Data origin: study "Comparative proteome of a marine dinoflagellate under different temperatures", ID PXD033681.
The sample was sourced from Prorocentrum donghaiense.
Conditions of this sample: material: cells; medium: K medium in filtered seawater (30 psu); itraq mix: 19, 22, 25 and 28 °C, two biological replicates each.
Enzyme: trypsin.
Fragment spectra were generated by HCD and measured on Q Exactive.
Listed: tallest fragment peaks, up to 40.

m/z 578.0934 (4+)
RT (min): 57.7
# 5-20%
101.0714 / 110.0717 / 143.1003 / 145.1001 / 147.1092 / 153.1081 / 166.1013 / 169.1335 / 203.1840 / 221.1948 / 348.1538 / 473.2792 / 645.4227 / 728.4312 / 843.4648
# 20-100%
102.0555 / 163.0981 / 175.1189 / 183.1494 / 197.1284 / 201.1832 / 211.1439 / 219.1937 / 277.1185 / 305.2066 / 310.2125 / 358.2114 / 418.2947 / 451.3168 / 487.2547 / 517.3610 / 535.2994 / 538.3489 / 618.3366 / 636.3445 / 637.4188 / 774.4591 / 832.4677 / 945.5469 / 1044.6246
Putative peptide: [iTRAQ8plex]-TETPVLVPLFEAAVSK[iTRAQ8plex], very strong, 99%
Modified residues: an iTRAQ 8-plex tag on the N-terminus and an iTRAQ 8-plex tag on K16 | Chemical formula: C93[13C]14H177N23[15N]2O30 | Calculated monoisotopic mass: 2308.3504 Da | Precursor error: -2.5 ppm | Intensity explained: 46% | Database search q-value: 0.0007 | From protein: Beta-adaptin appendage C-terminal subdomain domain-containing protein (PCOR1329_LOCUS38808, A0ABN9TG42) | Position in protein: 245-260 | Neutral mass: 2308.344 Da
Ion assignments:
102.0555: imm. E
310.2125: y3-H2O²⁺
348.1538: internal-FEA
358.2114: internal-PLF
451.3168: y1
487.2547: internal-PLFE
535.2994: b2
538.3489: y2
618.3366: b3-H2O
636.3445: b3
637.4188: y3
832.4677: b5
945.5469: b6
1044.6246: b7